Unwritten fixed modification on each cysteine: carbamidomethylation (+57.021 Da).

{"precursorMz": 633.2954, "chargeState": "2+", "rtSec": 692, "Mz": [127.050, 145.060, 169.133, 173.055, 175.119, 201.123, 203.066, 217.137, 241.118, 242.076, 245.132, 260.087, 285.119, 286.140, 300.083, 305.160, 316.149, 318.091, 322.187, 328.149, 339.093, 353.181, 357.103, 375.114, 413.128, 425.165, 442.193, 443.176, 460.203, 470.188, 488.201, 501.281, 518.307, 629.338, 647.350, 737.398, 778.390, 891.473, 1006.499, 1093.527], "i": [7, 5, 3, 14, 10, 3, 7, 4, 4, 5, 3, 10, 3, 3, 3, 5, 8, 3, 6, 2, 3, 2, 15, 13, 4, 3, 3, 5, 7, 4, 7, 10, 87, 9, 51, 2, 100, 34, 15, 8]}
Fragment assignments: 175.119 = y1, 322.187 = y2, 518.307 = y4, 647.350 = y5, 778.390 = y6, 891.473 = y7, 1006.499 = y8, 1093.527 = y9, 173.055 = b2, 260.087 = b3, 375.114 = b4, 488.201 = b5, 305.160 = y2-NH3, 501.281 = y4-NH3, 629.338 = y5-H2O, 242.076 = b3-H2O, 357.103 = b4-H2O, 470.188 = b5-H2O, 145.060 = a2, 460.203 = a5, 203.066 = internal DS, 217.137 = internal LM-CO, 245.132 = internal LM, 300.083 = internal DSD-H2O, 316.149 = internal SDL, 318.091 = internal DSD
Rank 1: GDSDLMEPVFR [99%]
PTMs: none
Chemical formula: C54H84N14O19S
Calculated mass: 1264.5758 Da
Error: +0.4 ppm
Matched intensity: 90%
Cleavages seen: 8 of 10
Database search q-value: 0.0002
Order not shown by the fragments: G1-D2, P8-V9

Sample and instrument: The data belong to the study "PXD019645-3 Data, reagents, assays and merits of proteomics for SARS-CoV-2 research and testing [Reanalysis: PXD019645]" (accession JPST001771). The sample: material: cells. Enzymatic digestion was performed using trypsin. These spectra were measured on Orbitrap Fusion Lumos.